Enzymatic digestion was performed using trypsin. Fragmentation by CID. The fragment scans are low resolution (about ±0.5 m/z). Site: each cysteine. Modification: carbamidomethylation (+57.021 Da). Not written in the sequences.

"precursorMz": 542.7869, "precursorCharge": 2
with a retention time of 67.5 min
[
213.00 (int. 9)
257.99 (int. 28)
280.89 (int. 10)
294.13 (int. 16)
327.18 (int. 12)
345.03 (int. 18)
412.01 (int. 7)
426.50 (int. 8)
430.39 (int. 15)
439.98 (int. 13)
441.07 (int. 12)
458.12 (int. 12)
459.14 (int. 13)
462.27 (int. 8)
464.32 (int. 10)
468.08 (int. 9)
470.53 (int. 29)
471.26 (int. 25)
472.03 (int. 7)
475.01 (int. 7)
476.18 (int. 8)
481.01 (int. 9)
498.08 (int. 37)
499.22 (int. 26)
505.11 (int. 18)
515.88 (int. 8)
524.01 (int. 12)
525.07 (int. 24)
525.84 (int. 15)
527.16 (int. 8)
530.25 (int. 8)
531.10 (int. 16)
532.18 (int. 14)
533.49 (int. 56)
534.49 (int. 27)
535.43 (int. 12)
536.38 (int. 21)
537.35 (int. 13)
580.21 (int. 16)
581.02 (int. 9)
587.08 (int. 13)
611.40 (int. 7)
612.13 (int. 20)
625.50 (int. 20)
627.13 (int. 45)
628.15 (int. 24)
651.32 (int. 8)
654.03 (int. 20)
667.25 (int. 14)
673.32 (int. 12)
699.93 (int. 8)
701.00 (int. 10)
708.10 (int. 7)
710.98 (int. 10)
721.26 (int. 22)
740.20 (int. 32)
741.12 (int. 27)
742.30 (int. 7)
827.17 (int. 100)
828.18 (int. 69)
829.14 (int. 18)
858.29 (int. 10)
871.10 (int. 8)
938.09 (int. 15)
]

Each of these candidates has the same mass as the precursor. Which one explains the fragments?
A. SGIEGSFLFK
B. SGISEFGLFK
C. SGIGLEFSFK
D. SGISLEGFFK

D
Series b and y, matched ions: 7 for A, 10 for B, 6 for C and 13 for D.

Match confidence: 0.99
Interpreted peaks:
b3 257.99
y2 294.13
b4 345.03
y3 441.07
b5 458.12
y4 498.08
precursor-H2O^2+ 533.49
b6 587.08
y5 627.13
y5 iso1 628.15
y6 740.20
y7 827.17
y7 iso1 828.18